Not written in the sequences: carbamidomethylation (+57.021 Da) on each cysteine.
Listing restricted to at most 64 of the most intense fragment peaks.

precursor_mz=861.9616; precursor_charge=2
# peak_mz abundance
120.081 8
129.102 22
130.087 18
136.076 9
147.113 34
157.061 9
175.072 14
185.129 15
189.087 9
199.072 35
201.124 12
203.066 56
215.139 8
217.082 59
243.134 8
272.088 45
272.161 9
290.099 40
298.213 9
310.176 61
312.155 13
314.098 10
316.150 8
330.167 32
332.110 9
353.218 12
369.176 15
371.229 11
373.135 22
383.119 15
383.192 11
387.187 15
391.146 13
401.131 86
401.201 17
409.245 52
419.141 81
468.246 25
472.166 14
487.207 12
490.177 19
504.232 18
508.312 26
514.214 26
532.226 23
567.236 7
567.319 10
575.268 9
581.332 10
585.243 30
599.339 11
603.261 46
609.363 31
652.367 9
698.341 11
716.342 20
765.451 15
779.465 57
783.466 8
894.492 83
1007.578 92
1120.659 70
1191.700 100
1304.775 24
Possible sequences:
1. SDSEIALLDGLTVVYK (confidence 0.99)
Elemental formula: C77H127N17O27
Explained intensity: 84%
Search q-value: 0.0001
Measured neutral mass: 1721.909 Da
Stretches of unproven order: S1-D2, G10-L11
Assignments: 129.102 y1-H2O, 130.087 y1-NH3, 136.076 Imm-Y, 147.113 y1, 175.072 a2, 185.129 internal-IA, 189.087 internal-SE-CO, 199.072 internal-SE-H2O, 201.124 internal-TV, 203.066 b2, 215.139 internal-LT, 217.082 internal-SE, 243.134 internal-EI, 272.088 b3-H2O, 272.161 internal-GLT, 290.099 b3, 298.213 internal-IAL, 310.176 y2, 312.155 internal-SEI-H2O, 314.098 internal-DSE-H2O, 330.167 internal-SEI, 332.110 internal-DSE, 371.229 internal-GLTV, 387.187 internal-DGLT, 391.146 a4, 401.131 b4-H2O, 401.201 internal-SEIA, 409.245 y3, 419.141 b4, 504.232 a5, 508.312 y4, 514.214 b5-H2O, 532.226 b5, 575.268 a6, 603.261 b6, 609.363 y5, 698.341 b7-H2O, 716.342 b7, 779.465 y7, 894.492 y8, 1007.578 y9, 1120.659 y10, 1191.700 y11, 1304.775 y12

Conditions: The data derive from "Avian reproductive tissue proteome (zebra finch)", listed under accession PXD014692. Sample origin: Taeniopygia guttata. Sample conditions: run type: fraction series; extract: RIPA buffer protein extract, SDS-PAGE in-gel tryptic digest. Proteins were proteolysed with trypsin. Acquisition details: instrument Q Exactive, fragmentation HCD.